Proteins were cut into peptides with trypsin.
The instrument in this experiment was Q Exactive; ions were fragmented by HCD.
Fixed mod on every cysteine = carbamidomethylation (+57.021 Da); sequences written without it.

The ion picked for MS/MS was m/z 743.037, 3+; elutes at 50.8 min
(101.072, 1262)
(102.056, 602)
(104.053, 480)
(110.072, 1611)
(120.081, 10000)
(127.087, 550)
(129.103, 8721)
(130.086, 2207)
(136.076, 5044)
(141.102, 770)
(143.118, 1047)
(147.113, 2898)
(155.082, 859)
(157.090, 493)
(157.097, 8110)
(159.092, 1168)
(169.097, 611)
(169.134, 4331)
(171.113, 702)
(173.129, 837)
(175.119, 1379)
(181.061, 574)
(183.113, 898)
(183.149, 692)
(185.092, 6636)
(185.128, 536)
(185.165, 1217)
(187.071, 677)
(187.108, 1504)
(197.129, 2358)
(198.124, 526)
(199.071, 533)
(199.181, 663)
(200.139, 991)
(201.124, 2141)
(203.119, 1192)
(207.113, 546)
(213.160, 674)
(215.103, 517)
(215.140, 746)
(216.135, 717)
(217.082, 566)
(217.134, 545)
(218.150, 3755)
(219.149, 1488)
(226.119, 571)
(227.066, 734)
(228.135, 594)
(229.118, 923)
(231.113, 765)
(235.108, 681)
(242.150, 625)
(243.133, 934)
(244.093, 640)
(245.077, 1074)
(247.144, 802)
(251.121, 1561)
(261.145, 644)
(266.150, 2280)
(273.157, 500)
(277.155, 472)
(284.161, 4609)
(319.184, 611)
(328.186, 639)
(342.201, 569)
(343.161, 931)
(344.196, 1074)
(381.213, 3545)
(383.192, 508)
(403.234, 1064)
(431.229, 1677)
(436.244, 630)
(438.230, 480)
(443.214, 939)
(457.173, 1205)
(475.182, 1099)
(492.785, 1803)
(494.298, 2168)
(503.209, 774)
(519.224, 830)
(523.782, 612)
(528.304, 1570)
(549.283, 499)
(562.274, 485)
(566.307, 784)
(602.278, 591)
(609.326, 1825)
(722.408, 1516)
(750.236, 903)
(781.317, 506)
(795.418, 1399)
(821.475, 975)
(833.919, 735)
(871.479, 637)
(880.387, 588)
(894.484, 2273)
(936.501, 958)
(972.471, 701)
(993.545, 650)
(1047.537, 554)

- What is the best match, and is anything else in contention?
  SPVFMGSKDDVQDVIDLYAK
Confidence: confident

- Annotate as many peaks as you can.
  101.072	imm(Q)
104.053	imm(M)
120.081	imm(F)
129.103	y1-H2O
130.086	y1-NH3
136.076	imm(Y)
147.113	y1
157.097	a2
169.134	internal PV-CO
185.092	b2
185.165	internal VI-CO
187.108	internal DV-CO
197.129	internal PV
198.124	internal SK-H2O
200.139	y2-H2O
201.124	y2-NH3
207.113	internal YA-CO
213.160	internal VI
215.103	internal DV
216.135	internal SK
218.150	y2
219.149	internal VF-CO
228.135	internal VQ
229.118	internal ID
235.108	internal YA
244.093	internal QD
247.144	internal VF
266.150	b3-H2O
273.157	internal GSK
277.155	internal LY
284.161	b3
328.186	internal DVI
342.201	internal IDL
343.161	internal DVQ
344.196	internal PVF
381.213	y3
403.234	a4
431.229	b4
443.214	internal DVID
494.298	y4
523.782	y9-H2O++
562.274	b5
609.326	y5
722.408	y6
821.475	y7
936.501	y8
972.471	y17++
1047.537	y9-NH3

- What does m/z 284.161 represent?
  m/z 284.161 represents b3, namely the first 3 residues (SPV), charge 1+.

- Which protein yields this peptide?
  Fructose-1,6-bisphosphatase isozyme 2 (A0A1I8HX50), residues 523 to 542 (not unique: other genes encoding it, 4).

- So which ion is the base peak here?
  The signal at m/z 120.081 is annotated imm(F): the immonium ion of phenylalanine.